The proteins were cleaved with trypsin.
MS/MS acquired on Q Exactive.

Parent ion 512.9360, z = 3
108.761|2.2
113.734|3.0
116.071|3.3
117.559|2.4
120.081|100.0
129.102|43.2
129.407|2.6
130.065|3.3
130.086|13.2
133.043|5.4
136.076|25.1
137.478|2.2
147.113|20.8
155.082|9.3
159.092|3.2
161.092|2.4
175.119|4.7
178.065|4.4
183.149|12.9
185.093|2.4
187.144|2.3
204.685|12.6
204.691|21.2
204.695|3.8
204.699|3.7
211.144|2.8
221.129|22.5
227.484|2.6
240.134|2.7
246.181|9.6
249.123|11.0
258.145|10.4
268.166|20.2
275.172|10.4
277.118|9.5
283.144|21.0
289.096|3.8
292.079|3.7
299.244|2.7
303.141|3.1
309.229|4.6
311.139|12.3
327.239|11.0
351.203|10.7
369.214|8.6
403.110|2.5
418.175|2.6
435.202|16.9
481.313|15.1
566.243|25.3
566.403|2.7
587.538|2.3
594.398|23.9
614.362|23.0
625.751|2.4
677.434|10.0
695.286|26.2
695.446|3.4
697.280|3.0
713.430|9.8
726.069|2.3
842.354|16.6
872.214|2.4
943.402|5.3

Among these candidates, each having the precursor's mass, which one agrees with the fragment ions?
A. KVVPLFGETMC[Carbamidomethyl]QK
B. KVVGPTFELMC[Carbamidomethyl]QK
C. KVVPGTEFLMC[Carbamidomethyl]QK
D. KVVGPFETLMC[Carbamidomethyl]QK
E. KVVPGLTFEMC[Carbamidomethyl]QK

Answer: E

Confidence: 0.99
Annotated peaks: 120.081 -> Imm-F | 129.102 -> y1-H2O | 695.286 -> y5 | 566.243 -> y4 | 594.398 -> b6 | 221.129 -> TF-CO internal | 147.113 -> y1 | 268.166 -> PGL internal | 435.202 -> y3 | 842.354 -> y6 | 481.313 -> b5 | 130.086 -> y1-NH3 | 327.239 -> b3 | 249.123 -> TF internal | 258.145 -> y2-NH3 | 275.172 -> y2 | 677.434 -> b7-H2O | 277.118 -> FE internal | 155.082 -> PG internal | 369.214 -> PGLT internal | 133.043 -> Imm-C(cam) | 943.402 -> y7 | 309.229 -> b3-H2O | 289.096 -> C[Carbamidomethyl]Q internal | 292.079 -> MC[Carbamidomethyl] internal | 695.446 -> b7 | 211.144 -> b2-NH3 | 299.244 -> a3 | 566.403 -> a6 | 418.175 -> y3-NH3